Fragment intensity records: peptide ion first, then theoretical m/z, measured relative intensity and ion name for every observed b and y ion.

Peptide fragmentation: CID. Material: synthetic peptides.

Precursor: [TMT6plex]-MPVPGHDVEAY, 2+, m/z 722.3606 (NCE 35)
361.211 5 b1
424.736 4 b6^2+
458.263 1 b2
481.229 2 y4
482.250 31 b7^2+
531.784 34 b8^2+
557.332 52 b3
596.256 76 y5
631.824 100 b10^2+
711.406 2 b5
733.315 1 y6
848.465 6 b6
887.389 32 y8
963.492 3 b7
1062.560 3 b8
1083.510 4 y10

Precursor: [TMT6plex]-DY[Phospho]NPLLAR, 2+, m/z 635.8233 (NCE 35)
246.156 22 y2
342.214 9 y6^2+
345.197 23 b1
359.240 58 y3
472.324 5 y4
569.377 34 y5
588.227 11 b2
683.420 7 y6
702.270 82 b3
799.323 11 b4
912.407 100 b5
926.450 28 y7
1025.491 67 b6
1096.528 50 b7

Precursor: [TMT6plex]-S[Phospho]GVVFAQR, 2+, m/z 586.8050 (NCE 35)
175.119 13 y1
303.178 12 y2
374.215 30 y3
397.169 57 b1
454.190 3 b2
521.283 73 y4
553.258 45 b3
620.352 57 y5
652.327 67 b4
719.420 14 y6
776.441 100 y7
799.395 31 b5
870.432 24 b6
998.491 22 b7

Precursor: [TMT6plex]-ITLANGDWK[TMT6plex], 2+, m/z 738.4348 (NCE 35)
343.254 13 b1
376.276 8 y1
444.302 13 b2
557.386 14 b3
562.355 100 y2
628.423 15 b4
677.382 2 y3
742.466 3 b5
799.488 3 b6
848.446 14 y5
914.514 74 b7
919.484 19 y6
1032.568 8 y7
1100.594 3 b8
1133.615 24 y8

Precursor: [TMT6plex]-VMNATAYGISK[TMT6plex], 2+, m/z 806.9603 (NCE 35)
329.239 46 b1
376.276 33 y1
460.279 36 b2
463.308 65 y2
574.322 52 b3
576.392 21 y3
577.324 3 y9^2+
633.413 100 y4
642.845 1 y10^2+
645.359 53 b4
746.407 65 b5
796.477 67 y5
817.444 51 b6
867.514 62 y6
968.561 79 y7
980.507 62 b7
1037.529 44 b8
1039.599 38 y8
1150.613 49 b9
1153.641 52 y9
1237.645 15 b10
1284.682 82 y10

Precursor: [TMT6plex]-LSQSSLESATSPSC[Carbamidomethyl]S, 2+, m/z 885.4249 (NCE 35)
266.081 4 y2
343.254 2 b1
353.113 3 y3
450.165 88 y4
537.197 50 y5
558.345 5 b3
638.245 27 y6
645.377 2 b4
709.282 7 y7
732.409 4 b5
796.314 19 y8
845.493 11 b6
925.357 7 y9
974.536 25 b7
1038.441 2 y10
1061.568 12 b8
1125.473 1 y11
1132.605 41 b9
1212.505 1 y12
1233.652 66 b10
1320.684 100 b11
1427.595 2 y14
1504.769 2 b13

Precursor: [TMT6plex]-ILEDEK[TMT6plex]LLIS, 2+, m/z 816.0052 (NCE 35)
343.254 36 b1
445.302 3 y4
456.338 21 b2
523.818 1 y7^2+
585.381 32 b3
588.340 1 y8^2+
593.858 1 b6^2+
650.400 3 b7^2+
700.408 100 b4
706.942 6 b8^2+
763.484 3 b9^2+
802.560 27 y5
829.450 40 b5
931.603 69 y6
1046.630 37 y7
1175.672 25 y8
1288.756 46 y9

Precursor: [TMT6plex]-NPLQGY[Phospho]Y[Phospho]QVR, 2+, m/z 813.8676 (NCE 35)
274.187 3 y2
344.213 100 b1
402.246 3 y3
441.266 9 b2
473.167 2 y6^2+
537.196 3 y7^2+
554.350 31 b3
642.265 10 y9^2+
645.276 4 y4
682.409 53 b4
739.430 10 b5
888.305 4 y5
945.327 45 y6
982.460 8 b6
1186.469 23 y8
1225.489 3 b7
1283.522 92 y9
1353.548 6 b8
1452.616 12 b9

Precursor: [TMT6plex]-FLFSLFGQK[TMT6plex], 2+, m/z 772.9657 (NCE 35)
376.276 38 y1
377.239 67 b1
490.323 73 b2
504.334 15 y2
561.356 87 y3
637.391 67 b3
708.424 100 y4
724.423 52 b4
821.508 38 y5
837.507 50 b5
908.540 84 y6
984.576 49 b6
1041.597 15 b7
1055.609 87 y7
1168.693 57 y8
1169.656 48 b8

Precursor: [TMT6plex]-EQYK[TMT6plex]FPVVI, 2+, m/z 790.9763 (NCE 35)
359.213 3 b1
427.292 2 y4
487.271 3 b2
504.300 12 b4^2+
574.360 3 y5
577.834 34 b5^2+
611.873 1 y8^2+
626.361 11 b6^2+
650.335 3 b3
675.895 100 b7^2+
725.429 48 b8^2+
931.618 4 y6
1007.593 6 b4
1094.681 3 y7
1154.661 10 b5
1222.740 3 y8

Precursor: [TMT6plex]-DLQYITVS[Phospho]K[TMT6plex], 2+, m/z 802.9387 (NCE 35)
345.197 21 b1
376.276 100 y1
458.281 18 b2
543.274 17 y2
574.302 5 y7^2+
586.340 34 b3
642.343 7 y3
743.390 23 y4
749.403 44 b4
856.474 12 y5
862.487 58 b5
963.535 25 b6
1019.538 14 y6
1062.603 19 b7
1229.602 5 b8
1260.680 15 y8

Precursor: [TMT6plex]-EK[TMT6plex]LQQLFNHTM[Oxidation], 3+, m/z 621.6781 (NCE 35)
267.101 9 y2
358.739 5 b2^2+
404.160 4 y3
415.281 4 b3^2+
479.310 15 b4^2+
518.203 18 y4
543.340 15 b5^2+
574.282 2 y9^2+
599.882 75 b6^2+
665.271 4 y5
673.416 33 b7^2+
716.471 5 b2
730.437 100 b8^2+
752.911 2 y10^2+
778.355 2 y6
798.967 49 b9^2+
849.491 5 b10^2+

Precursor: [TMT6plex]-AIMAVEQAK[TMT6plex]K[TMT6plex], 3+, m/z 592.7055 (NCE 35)
301.207 45 b1
367.270 11 y2^2+
376.276 45 y1
402.789 14 y3^2+
414.291 40 b2
466.818 63 y4^2+
531.340 28 y5^2+
545.332 39 b3
580.874 31 y6^2+
616.369 88 b4
681.913 98 y8^2+
700.920 51 b9^2+
715.437 39 b5
733.534 25 y2
738.455 100 y9^2+
804.571 20 y3
844.480 45 b6
932.629 12 y4
972.539 11 b7
1043.576 9 b8
1061.672 13 y5
1160.740 4 y6
1231.777 3 y7